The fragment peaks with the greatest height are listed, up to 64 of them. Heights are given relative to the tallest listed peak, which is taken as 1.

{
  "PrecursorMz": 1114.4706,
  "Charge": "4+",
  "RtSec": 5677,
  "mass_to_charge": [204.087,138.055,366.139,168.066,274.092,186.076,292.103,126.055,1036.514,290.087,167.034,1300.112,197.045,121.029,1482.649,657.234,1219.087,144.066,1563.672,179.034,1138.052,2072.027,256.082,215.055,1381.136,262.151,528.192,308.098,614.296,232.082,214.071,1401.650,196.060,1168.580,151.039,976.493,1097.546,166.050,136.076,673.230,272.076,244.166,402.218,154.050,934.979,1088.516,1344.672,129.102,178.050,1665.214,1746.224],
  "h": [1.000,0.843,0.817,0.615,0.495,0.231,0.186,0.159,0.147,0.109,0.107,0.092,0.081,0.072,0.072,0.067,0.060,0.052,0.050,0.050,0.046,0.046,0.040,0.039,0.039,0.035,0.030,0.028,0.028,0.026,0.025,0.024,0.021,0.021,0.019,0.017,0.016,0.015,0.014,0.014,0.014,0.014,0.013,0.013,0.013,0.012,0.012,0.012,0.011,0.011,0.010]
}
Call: KLC(+57.02)PDC(+57.02)PLLAPLN(+2585.90)DSR
Reliability: 90%
Formula: C177H292N30O97S2; Calculated mass: 4453.8280 Da; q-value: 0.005; Protein: Alpha-2-HS-glycoprotein (AHSG, P12763); Measured neutral mass: 4453.853 Da; Order not shown by the fragments: K1-C3, P4-D5, C6-L9, P11-D14, S15-R16
Peaks accounted for: 204.087 HexNAc; 138.055 HexNAc fragment; 366.139 HexHexNAc; 168.066 HexNAc-2H2O; 274.092 NeuAc-H2O; 186.076 HexNAc-H2O; 292.103 NeuAc; 1036.514 Y1++; 290.087 NeuGc-H2O; 1300.112 Y4++; 657.234 HexHexNAcNeuAc; 1219.087 Y3++; 144.066 HexNAc fragment; 1138.052 Y2++; 2072.027 Y1; 1381.136 Y5++; 262.151 y(2); 528.192 Hex2HexNAc; 308.098 NeuGc; 614.296 b(5); 1168.580 b(10); 1097.546 b(9); 402.218 b(3); 934.979 Y0++

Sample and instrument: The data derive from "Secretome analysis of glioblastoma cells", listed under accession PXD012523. Origin (species): Homo sapiens. The study asks which proteins glioblastoma cells secrete under hypoxia in a PERK-dependent way. Conditioned serum-free media from LN308 cells were collected after 72 h under hypoxia or normoxia, with or without the PERK inhibitor GSK2606414, and analysed by label-free shotgun proteomics. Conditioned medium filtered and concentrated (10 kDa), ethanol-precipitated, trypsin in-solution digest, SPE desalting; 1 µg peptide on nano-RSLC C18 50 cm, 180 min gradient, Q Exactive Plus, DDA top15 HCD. Sample details: strain: LN308 glioblastoma cell line; material: conditioned medium (secretome); medium: serum-free DMEM; extract: ethanol-precipitated proteins, tryptic digest. Proteolysis was carried out with trypsin. The technique used to fragment the peptides was HCD.